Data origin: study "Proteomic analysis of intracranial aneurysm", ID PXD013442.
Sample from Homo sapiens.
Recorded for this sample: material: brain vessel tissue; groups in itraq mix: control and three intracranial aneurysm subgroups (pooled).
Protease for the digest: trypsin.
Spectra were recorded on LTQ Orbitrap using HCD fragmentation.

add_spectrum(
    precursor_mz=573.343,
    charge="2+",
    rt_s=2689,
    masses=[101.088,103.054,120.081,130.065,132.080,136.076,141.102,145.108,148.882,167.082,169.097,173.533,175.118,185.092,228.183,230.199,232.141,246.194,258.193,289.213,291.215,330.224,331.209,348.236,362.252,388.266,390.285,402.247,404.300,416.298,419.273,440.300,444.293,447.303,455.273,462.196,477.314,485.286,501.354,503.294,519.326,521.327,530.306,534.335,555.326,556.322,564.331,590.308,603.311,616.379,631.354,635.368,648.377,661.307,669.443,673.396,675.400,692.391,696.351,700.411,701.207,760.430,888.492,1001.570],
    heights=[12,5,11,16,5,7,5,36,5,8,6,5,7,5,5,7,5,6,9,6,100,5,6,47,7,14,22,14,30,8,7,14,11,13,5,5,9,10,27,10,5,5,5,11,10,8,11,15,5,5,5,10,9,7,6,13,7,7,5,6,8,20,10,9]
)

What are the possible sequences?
{"[iTRAQ4plex]-IQSGLGALSR": "99%"}

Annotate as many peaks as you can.
tag ion 145.108, y1 175.118, a1 230.199, b1 258.193, b3-H2O 455.273, y5-H2O 485.286, y5 503.294, b4 530.306, precursor-H2O^2+ 564.331, y6 616.379, y7 673.396, b6 700.411, y8 760.430, y9 888.492

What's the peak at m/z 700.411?
mz=700.411; ion=b6; description=the first 6 residues (IQSGLG), charge 1+

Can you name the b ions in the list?
b1, b4 and b6.

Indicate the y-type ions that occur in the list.
y1, y5, y6, y7, y8 and y9.

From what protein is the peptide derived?
Caveolae-associated protein 3 (CAVIN3, Q969G5), residues 60 to 69.